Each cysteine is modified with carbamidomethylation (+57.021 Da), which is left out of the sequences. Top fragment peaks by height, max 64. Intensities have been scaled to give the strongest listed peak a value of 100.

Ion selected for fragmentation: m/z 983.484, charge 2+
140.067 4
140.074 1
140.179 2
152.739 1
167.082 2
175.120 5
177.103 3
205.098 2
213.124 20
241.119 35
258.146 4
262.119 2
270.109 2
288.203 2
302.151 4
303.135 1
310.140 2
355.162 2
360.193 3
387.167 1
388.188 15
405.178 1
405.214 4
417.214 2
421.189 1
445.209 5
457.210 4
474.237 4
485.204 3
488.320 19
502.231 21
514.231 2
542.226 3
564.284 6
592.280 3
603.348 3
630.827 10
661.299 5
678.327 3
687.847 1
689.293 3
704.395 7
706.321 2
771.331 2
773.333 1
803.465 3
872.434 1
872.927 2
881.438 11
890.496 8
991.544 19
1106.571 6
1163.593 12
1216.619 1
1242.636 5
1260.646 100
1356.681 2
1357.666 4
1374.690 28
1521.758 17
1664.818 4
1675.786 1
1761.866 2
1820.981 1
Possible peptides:
1. GFPE(me)FNPGDTSVTDSLLR (prob. 90%)
PTMs: methylation on E4; Molecular formula: C87H132N22O30; Monoisotopic mass: 1964.9480 Da; Explained intensity: 88%; Bond coverage: 15 of 17; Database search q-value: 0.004; Order not shown by the fragments: G1-F2, S15-L16
Peak labels:
y1	175.120
a2	177.103
b2	205.098
internal PE(me)-CO	213.124
internal PE(me)	241.119
internal FN	262.119
internal PGD	270.109
y2	288.203
b3	302.151
internal E(me)FN-H2O	387.167
internal FPE(me)	388.188
internal E(me)FN	405.178
a4	417.214
b4	445.209
y4	488.320
internal PE(me)FN	502.231
a5	564.284
b5	592.280
y5	603.348
y12++	630.827
a6	678.327
y13++	687.847
b6-NH3	689.293
y6	704.395
b6	706.321
y7	803.465
y16-H2O++	872.434
y16-NH3++	872.927
y16++	881.438
y8	890.496
y9	991.544
y10	1106.571
y11	1163.593
y12-H2O	1242.636
y12	1260.646
y13-H2O	1356.681
y13-NH3	1357.666
y13	1374.690
y14	1521.758
y15	1664.818
y16	1761.866

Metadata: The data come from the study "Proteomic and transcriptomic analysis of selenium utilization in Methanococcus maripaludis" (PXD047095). Biological source: Methanococcus maripaludis. Protease for the digest: trypsin. Fragmentation: HCD; instrument: Q Exactive.